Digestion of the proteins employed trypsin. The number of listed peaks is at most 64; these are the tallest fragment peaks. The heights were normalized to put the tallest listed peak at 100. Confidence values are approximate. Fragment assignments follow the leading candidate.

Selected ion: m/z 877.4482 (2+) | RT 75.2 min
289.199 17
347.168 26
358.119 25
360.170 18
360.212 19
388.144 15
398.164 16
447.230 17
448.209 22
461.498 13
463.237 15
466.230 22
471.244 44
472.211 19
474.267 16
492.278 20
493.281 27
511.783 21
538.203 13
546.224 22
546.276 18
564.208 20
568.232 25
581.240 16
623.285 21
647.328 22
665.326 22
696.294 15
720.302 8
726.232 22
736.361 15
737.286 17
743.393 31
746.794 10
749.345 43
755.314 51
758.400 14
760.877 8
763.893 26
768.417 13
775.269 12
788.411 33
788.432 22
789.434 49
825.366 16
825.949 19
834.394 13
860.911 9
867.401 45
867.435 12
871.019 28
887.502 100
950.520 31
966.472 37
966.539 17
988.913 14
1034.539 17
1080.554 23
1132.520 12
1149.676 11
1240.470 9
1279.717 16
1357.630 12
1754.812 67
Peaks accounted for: 347.168: b3, 474.267: y4-H2O, 492.278: y4, 623.285: b5, 737.286: b6-NH3, 788.432: y8, 867.401: b7, 887.502: y9, 966.472: b8
Sequences that fit: {"AFQEFMIVPAGAPTFK": "moderate, 65%", "other": "very low, 35%"}
Neutral mass: 1752.882 Da